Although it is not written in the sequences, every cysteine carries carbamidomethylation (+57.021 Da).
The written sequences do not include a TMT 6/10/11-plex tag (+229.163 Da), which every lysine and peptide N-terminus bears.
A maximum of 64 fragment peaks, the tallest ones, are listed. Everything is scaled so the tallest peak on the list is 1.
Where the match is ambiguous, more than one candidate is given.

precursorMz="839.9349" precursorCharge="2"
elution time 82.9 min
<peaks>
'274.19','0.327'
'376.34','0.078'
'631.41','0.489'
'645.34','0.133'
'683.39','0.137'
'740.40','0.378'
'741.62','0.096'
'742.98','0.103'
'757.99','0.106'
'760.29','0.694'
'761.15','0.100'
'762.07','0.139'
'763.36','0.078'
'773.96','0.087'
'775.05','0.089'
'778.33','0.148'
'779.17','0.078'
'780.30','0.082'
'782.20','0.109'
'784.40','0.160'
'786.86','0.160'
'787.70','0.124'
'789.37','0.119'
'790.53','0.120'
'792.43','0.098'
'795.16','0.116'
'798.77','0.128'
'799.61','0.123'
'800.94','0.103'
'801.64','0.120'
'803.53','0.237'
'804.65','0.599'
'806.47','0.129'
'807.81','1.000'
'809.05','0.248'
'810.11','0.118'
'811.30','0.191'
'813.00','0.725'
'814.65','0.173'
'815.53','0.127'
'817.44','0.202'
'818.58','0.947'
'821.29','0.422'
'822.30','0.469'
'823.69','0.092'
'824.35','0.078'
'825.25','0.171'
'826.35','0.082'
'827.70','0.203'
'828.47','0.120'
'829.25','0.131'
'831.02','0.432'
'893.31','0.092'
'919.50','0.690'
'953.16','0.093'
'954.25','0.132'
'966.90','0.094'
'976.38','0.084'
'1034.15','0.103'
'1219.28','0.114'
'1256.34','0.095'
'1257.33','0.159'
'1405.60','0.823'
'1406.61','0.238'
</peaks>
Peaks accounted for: nothing assigned
Peptide candidates: unassigned
Measured neutral mass: 1677.855 Da

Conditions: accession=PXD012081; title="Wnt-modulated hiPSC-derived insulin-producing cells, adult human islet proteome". The sample was obtained from Homo sapiens. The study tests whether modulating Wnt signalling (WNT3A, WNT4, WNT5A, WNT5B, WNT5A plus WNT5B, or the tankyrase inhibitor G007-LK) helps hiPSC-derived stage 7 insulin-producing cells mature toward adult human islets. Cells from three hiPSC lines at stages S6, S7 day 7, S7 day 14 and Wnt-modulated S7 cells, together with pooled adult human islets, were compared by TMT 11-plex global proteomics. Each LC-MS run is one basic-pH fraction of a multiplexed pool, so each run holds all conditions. Conditions of this sample: run type: fraction series; material: hiPSC-derived pancreatic endocrine cells and adult pancreatic islets (mixed in TMT pool); extract: basic pH reversed-phase peptide fraction. The peptides come from proteins digested with trypsin. Which instrument and fragmentation? Orbitrap Fusion and CID. Fragment tolerance: 0.5 m/z.